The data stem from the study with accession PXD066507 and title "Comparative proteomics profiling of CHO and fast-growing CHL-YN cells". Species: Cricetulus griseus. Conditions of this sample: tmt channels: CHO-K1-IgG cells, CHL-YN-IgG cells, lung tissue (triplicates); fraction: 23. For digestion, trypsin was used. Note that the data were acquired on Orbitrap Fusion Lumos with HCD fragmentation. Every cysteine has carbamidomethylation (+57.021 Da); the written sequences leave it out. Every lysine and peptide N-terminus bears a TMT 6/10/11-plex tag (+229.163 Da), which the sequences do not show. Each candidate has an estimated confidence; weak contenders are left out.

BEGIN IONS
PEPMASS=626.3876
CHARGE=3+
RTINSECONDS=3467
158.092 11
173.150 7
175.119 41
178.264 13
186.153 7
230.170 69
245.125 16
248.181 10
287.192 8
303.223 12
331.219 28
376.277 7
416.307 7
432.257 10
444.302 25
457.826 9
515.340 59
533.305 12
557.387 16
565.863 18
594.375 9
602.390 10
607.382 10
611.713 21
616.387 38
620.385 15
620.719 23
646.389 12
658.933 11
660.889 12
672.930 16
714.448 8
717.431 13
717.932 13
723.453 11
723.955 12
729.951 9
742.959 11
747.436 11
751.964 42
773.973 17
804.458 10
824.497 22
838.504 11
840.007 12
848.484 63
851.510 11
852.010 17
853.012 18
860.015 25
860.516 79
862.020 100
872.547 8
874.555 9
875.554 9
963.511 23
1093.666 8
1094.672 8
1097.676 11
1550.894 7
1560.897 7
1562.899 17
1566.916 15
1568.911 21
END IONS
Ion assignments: 230.170: tag ion | 848.484: y8 | 515.340: b5++ | 751.964: b10++ | 175.119: y1 | 616.387: b7++ | 331.219: b1 | 444.302: b2 | 620.719: precursor-H2O+++ isotope | 963.511: y9 | 565.863: b6++ | 773.973: y12++ | 245.125: y2-NH3 | 672.930: b8++ | 557.387: b3 | 620.385: precursor-H2O+++ | 717.932: y11++ isotope | 717.431: y11++ | 660.889: y10++ | 646.389: y6 | 303.223: a1 | 723.955: b9++ isotope | 533.305: y5 | 742.959: b10-H2O++ | 158.092: y1-NH3 | 747.436: y7 | 723.453: b9++ | 607.382: b7-H2O++ | 432.257: y4 | 457.826: b4++ | 714.448: b9-H2O++ | 416.307: a2
Hits:
#1 TLLKDTTLTGLSR - confident
Monoisotopic mass: 1876.1399 Da
Intensity explained: 56%
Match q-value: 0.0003
Source protein: Trifunctional enzyme subunit alpha, mitochondrial (Hadha, G3GXQ3)
Location: 387-399
Order not shown by the fragments: L11-S12